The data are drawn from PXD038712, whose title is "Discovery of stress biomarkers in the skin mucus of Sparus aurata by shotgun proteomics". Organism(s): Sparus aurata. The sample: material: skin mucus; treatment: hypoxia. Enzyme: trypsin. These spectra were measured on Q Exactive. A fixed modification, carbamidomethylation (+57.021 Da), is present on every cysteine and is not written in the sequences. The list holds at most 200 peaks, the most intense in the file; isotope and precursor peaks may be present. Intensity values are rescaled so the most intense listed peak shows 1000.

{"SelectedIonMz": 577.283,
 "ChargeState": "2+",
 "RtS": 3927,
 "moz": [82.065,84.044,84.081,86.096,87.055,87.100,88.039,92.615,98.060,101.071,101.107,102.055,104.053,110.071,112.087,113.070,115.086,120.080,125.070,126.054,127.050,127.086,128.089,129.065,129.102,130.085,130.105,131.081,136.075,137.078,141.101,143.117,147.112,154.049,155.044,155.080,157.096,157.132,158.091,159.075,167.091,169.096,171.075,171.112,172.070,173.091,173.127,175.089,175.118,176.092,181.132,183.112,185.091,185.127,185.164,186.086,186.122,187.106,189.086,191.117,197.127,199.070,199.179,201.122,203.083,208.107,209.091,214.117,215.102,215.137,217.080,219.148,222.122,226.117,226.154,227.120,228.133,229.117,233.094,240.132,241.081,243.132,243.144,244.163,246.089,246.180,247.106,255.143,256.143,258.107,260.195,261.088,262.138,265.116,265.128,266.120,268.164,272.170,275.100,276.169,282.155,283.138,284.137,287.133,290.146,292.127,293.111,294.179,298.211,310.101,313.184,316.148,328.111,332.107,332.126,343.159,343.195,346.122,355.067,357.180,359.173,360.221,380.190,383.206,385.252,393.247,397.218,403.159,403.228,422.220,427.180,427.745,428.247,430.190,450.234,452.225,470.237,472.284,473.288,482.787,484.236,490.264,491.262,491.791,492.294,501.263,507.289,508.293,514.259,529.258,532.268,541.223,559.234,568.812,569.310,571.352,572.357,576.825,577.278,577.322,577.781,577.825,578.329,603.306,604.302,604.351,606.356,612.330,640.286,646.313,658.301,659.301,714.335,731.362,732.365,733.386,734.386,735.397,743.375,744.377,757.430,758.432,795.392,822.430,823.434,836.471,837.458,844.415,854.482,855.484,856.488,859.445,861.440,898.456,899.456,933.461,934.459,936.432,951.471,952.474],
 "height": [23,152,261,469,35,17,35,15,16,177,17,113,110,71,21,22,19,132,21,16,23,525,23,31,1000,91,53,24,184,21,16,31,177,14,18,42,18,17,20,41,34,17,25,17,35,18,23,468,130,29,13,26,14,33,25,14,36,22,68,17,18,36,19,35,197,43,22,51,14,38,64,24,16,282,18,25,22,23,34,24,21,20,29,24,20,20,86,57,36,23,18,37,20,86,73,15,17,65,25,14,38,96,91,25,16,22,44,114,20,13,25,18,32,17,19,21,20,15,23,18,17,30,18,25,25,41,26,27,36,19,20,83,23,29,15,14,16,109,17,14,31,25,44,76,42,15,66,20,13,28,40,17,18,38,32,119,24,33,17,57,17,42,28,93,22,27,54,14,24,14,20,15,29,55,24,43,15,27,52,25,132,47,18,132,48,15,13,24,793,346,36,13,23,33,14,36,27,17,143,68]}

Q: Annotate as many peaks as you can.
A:
y1	147.112
y2	294.179
y3	393.247
y4	507.289
y5	606.356
y6	735.397
y7	822.430
y8	951.471
b2	203.083
b3	332.126
y1-H2O	129.102
y1-NH3	130.085
y2-H2O	276.169
y4-NH3	490.264
y8-H2O	933.461
a2	175.089
precursor++	577.278
Imm-E-H2O	84.044
Imm-K-NH3	84.081
Imm-N	87.055
Imm-K	101.107
Imm-E	102.055
Imm-M	104.053
Imm-F	120.080
y1-H2O M+1	130.105
a2 M+1	176.092
y4 M+1	508.293
precursor++ M+1	577.781
y7 M+1	823.434
y8-H2O M+1	934.459
y8 M+1	952.474

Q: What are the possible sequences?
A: AMESEVNVFK
ID confidence: high, 99%
Likely co-fragmented peptide: TGQKPGLTDVQAELDR (3+), giving b2 159.075, y1 175.118, b3 287.133, y2 290.146, y3 403.228, y4 532.268, y5 603.306, y6 731.362, b9 898.456